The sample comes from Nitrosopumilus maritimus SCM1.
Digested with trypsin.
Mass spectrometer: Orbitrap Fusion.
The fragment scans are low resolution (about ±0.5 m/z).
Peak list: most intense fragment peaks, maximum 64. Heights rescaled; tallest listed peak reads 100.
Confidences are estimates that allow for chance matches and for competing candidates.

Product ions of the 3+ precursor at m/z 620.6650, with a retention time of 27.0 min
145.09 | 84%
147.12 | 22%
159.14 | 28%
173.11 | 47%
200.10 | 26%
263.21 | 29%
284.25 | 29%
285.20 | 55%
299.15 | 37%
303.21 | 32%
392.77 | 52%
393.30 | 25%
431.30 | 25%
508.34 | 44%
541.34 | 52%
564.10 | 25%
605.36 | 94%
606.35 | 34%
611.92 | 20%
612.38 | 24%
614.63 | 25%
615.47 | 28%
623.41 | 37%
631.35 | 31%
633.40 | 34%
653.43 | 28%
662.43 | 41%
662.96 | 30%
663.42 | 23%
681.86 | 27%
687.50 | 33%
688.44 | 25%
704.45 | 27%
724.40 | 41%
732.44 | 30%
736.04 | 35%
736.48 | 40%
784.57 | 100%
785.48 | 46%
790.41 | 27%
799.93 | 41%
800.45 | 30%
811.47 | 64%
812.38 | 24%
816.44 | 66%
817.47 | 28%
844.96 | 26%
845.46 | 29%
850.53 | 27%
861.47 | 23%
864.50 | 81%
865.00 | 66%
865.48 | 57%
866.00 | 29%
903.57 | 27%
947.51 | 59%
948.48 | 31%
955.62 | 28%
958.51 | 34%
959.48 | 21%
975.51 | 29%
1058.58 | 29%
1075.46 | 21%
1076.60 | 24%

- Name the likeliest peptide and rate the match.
  KFEVEVENTPDAVLAAK (confident, 99%)

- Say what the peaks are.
  784.57 = y8, 392.77 = y8²⁺, 785.48 = y8 M+1, 633.40 = b5, 687.50 = y7, 732.44 = b6, 975.51 = b8, 1058.58 = b9-H2O, 704.45 = a6, 200.10 = y2-H2O, 431.30 = b7²⁺, 1076.60 = b9, 861.47 = b7, 147.12 = y1

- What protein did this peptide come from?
  Nicotinate-nucleotide pyrophosphorylase [carboxylating] (Nmar_1237, A9A1F4), residues 182 to 198.

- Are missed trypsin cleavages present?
  1, namely after K1.

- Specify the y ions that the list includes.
  y1, y7 and y8.

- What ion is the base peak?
  At m/z 784.57 the ion is y8, which denotes the last 8 residues (PDAVLAAK), charge 1+.